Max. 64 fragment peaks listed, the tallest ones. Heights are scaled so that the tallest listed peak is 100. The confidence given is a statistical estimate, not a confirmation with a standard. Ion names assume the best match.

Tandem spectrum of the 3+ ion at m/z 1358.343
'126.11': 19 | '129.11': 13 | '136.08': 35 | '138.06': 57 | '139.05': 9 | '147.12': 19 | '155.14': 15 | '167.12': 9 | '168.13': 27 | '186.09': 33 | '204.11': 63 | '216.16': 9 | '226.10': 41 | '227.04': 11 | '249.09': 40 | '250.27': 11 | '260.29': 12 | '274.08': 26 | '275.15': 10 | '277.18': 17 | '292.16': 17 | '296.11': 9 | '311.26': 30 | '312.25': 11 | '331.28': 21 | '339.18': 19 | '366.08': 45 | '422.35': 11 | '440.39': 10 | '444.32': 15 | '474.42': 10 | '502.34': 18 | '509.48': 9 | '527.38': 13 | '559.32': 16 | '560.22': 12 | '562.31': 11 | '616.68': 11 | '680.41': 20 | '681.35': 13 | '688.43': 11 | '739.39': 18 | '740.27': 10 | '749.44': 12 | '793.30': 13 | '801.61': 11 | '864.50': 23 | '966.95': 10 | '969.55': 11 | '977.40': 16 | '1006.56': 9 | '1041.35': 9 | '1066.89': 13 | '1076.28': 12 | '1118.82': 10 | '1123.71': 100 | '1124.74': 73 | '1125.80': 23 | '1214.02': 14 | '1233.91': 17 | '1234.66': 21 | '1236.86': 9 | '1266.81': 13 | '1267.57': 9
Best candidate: not identified

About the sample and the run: The origin of the sample is Homo sapiens. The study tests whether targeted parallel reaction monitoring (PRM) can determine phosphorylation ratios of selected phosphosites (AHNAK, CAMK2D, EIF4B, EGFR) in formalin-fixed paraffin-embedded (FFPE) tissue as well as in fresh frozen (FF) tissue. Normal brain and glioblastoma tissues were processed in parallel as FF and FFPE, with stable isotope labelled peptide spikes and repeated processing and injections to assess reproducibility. Sample details: material: fresh frozen brain tissue; clinical group: normal brain. The measurements were made on Orbitrap Fusion Lumos. MS2 resolution: low (0.5 m/z tolerance).